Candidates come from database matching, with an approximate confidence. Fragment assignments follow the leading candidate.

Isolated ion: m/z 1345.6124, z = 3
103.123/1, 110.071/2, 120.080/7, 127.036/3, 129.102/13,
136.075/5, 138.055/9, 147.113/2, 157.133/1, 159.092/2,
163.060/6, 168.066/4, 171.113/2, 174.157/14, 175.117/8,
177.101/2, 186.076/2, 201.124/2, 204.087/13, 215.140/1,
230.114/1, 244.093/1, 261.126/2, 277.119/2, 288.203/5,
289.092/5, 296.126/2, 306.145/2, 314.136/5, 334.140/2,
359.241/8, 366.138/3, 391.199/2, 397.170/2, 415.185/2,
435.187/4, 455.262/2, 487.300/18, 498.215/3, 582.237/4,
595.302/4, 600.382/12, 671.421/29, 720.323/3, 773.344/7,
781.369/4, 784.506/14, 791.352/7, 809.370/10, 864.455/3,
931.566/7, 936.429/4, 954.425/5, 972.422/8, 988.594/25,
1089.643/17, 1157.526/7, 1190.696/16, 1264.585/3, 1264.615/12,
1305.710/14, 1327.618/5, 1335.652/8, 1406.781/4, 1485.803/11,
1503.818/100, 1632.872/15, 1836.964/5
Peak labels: {"F immonium": 120.080, "Y immonium": 136.075, "y1": 175.117, "internal LT": 215.140, "internal EN": 244.093, "internal M[Oxidation]L": 261.126, "internal FE": 277.119, "y2": 288.203, "internal PTD-H2O": 296.126, "internal TGF": 306.145, "internal PTD": 314.136, "b3-H2O": 334.140, "y3": 359.241, "internal NLY": 391.199, "internal PTDT": 415.185, "b4-H2O": 435.187, "y4": 487.300, "b5": 582.237, "y5": 600.382, "y6": 671.421, "a7": 781.369, "y7": 784.506, "b7-H2O": 791.352, "b7": 809.370, "y8": 931.566, "b8-H2O": 954.425, "b8": 972.422, "y9": 988.594, "y10": 1089.643, "b10": 1157.526, "y11": 1190.696, "y12": 1305.710, "y13": 1406.781, "y14-H2O": 1485.803, "y14": 1503.818, "y15": 1632.872, "y17": 1836.964}
Proposed sequence: YSTTENLYNADESSM[Oxidation]DM[Oxidation]LTGFEPTDTTGFIAIQAIR
Reliability: 0.99
Theoretical neutral mass: 4033.8085 Da
Precursor mass error: +1.7 ppm
Share of listed intensity explained: 73%
Residues whose order the peaks leave open: Y1-E5, N6-L7, N9-A10, D11-T19, G20-F21

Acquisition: The digesting enzyme was trypsin.